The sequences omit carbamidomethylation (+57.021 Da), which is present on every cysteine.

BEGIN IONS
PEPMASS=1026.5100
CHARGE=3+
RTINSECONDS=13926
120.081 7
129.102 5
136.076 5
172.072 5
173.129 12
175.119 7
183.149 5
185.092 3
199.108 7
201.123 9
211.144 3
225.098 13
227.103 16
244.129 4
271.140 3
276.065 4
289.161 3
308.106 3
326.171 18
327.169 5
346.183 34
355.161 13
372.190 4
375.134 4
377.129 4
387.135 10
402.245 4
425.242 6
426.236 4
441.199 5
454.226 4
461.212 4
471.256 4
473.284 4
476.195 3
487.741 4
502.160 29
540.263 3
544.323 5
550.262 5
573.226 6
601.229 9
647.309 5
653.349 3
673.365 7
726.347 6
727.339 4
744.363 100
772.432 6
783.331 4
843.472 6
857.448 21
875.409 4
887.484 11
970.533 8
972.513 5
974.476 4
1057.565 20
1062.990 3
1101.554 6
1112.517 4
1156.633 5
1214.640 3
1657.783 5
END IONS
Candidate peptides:
* FCSVLQGTVMLLAPECDVSLIPSVDGGGR, probability 0.90
PTMs: only the fixed ones | Molecular formula: C132H217N35O43S3 | Theoretical neutral mass: 3076.5032 Da | Precursor mass error: +1.6 ppm | Explained intensity: 66% | Protein: Hexokinase-3 (HK3, P52790) | Order not fixed by the main ion series: F1-C2, S3-A13, P14-D17, S23-V24
Explained peaks:
175.119,y1+
289.161,y3+
346.183,y4+
461.212,y5+
647.309,y7+
744.363,y8+
857.448,y9+
970.533,y10+
1057.565,y11+
1156.633,y12+
1657.783,y16+
308.106,b2+
726.347,y8-H2O+
727.339,y8-NH3+
377.129,b3-H2O+
476.195,b4-H2O+
875.409,b8-H2O+
974.476,b9-H2O+
172.072,internal GGG
173.129,internal TV-CO
183.149,internal IP-CO
185.092,internal PS
199.108,internal PE-CO
201.123,internal TV
211.144,internal IP
227.103,internal PE
276.065,internal CD
375.134,internal CDV
387.135,internal PEC
502.160,internal PECD
601.229,internal PECDV
120.081,immonium F

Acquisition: Sampled organism(s): Homo sapiens. Conditions of this sample: material: peripheral blood mononuclear cells; treatment: inflammatory stimulation; extract: cytoplasmic protein fraction; method: Q Exactive, shotgun LC-MS/MS. Digestion protease: trypsin. Method used for fragmentation: HCD.